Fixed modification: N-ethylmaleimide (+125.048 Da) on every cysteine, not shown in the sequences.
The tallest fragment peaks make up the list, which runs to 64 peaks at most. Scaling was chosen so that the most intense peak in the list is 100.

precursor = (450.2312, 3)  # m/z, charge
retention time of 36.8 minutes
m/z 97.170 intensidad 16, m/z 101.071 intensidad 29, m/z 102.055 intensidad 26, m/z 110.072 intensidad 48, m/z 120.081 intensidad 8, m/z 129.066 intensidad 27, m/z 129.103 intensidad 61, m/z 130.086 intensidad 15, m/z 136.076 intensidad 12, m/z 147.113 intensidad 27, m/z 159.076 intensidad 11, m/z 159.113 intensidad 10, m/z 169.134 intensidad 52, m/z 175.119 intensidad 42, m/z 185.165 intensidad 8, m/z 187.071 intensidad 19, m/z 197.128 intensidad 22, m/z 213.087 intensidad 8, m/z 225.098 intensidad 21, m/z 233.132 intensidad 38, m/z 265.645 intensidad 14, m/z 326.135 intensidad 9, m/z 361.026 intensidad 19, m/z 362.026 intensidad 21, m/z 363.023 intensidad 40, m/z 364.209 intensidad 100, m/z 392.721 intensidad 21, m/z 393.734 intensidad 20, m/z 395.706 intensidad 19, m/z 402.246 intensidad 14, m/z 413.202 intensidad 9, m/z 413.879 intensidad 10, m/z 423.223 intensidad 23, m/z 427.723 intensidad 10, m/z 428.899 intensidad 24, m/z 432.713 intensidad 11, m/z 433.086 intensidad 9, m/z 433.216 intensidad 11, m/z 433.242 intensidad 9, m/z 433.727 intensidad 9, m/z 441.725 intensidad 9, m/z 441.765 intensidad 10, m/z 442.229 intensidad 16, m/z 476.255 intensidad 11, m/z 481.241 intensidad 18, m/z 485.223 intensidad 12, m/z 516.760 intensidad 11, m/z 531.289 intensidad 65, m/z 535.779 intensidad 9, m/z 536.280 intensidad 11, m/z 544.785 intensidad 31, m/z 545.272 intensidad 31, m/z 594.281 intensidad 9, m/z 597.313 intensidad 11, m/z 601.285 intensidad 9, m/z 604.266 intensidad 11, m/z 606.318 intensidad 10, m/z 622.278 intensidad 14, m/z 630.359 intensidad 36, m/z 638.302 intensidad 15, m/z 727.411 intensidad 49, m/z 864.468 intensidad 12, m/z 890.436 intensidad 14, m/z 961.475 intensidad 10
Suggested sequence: M(ox)IHSHPVENLR
Chance of being right: 99%
Mass error: +0.0 ppm; Explained intensity: 44%; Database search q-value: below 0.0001; From protein: Rough deal protein (rod, O96695); Position in protein: 2052-2062; Residues the ladder does not order: M1-I2, N9-L10
Ion assignments:
m/z 175.119: y1
m/z 402.246: y3
m/z 531.289: y4
m/z 630.359: y5
m/z 727.411: y6
m/z 364.209: y6(2+)
m/z 864.468: y7
m/z 476.255: y8(2+)
m/z 544.785: y9(2+)
m/z 485.223: b4
m/z 622.278: b5
m/z 535.779: y9-H2O(2+)
m/z 197.128: b2-CH4SO
m/z 604.266: b5-H2O
m/z 233.132: a2
m/z 594.281: a5
m/z 428.899: precursor-CH4SO(3+)
m/z 102.055: Imm-E
m/z 110.072: Imm-H
m/z 536.280: y9-H2O(2+) isotope

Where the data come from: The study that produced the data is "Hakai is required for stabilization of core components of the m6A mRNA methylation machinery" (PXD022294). The origin of the sample is Drosophila melanogaster. Recorded for this sample: strain: S2R+; material: cells; genotype: control knockdown (lacZ dsRNA). Proteins were proteolysed with trypsin. Spectra from Q Exactive Plus, fragmentation method HCD.